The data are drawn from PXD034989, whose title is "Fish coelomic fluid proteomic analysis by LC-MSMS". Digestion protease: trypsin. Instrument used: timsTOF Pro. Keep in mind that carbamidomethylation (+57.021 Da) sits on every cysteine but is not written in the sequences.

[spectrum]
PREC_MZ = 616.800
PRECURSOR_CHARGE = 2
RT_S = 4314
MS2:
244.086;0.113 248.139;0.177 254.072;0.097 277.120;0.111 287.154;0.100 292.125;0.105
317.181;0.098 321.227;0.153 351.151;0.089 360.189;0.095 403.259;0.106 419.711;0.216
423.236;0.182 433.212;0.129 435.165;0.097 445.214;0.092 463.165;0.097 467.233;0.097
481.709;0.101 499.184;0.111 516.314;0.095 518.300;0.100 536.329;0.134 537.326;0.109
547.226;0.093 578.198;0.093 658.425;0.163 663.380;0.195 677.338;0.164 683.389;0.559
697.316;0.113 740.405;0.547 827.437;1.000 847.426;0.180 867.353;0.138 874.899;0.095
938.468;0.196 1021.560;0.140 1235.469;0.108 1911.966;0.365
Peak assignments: y3 +TFR (423.236) | y4 +I (536.329) | y5 +F (683.389) | y6 +G (740.405) | y7 +S (827.437) | b2 +EF (277.120) | y4-18 (518.300) | y8-18 (938.468)
Peptide matches: {"EFESGFITFR": "secure"}
Modified residues: none; Share of listed intensity explained: 41%; Bond coverage: 6 of 9; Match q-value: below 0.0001; Neutral mass: 1231.585 Da; Stretches of unproven order: E1-F2, T8-R10